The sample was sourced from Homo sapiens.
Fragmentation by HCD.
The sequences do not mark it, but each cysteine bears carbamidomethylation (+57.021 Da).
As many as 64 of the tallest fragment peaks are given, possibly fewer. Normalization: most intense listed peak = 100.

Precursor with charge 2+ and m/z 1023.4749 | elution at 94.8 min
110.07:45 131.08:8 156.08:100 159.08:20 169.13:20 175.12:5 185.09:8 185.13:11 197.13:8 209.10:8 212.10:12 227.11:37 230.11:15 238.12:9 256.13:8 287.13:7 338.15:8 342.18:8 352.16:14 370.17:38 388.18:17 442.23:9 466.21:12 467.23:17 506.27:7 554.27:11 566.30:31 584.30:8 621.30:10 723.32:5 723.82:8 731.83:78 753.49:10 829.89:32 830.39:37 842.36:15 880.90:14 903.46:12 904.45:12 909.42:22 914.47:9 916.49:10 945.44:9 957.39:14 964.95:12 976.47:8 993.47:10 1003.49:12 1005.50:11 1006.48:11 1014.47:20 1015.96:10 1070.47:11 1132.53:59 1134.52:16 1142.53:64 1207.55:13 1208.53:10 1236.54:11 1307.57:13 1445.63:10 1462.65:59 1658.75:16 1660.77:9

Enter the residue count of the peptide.
Residues: 20.

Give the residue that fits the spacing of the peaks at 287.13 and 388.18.
The separation is 101.05, consistent with threonine (T) at residue mass 101.05.

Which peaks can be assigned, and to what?
156.08: y1 | 731.83: y13²⁺ | 1462.65: y13 | 110.07: immonium H | 370.17: b5-H2O | 227.11: y2 | 830.39: y15²⁺ isotope | 829.89: y15²⁺ | 566.30: b7-H2O | 159.08: b2 | 1014.47: p-H2O²⁺ | 169.13: PV-CO internal | 388.18: b5 | 467.23: b6-H2O | 842.36: y7 | 230.11: b3 | 957.39: y8 | 212.10: b3-H2O | 466.21: y4-NH3 | 554.27: y5 | 1070.47: y9 | 621.30: PSAHLD internal | 1445.63: y13-NH3 | 238.12: GTP-H2O internal | 197.13: PV internal | 338.15: y3-NH3 | 584.30: b7 | 209.10: y2-H2O | 723.82: y13-NH3²⁺ isotope | 185.09: PS internal | 131.08: a2 | 256.13: GTP internal | 506.27: PSAHL internal | 287.13: b4 | 723.32: y13-NH3²⁺

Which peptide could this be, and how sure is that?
{"SAAGTPVPSAHLDCQAQQAH": "near certain"}

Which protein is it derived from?
Enhancer of mRNA-decapping protein 4 (EDC4, Q6P2E9), residues 1248 to 1267.

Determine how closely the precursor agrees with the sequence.
The calculated m/z comes out at 1023.4765, for an error of -1.6 ppm.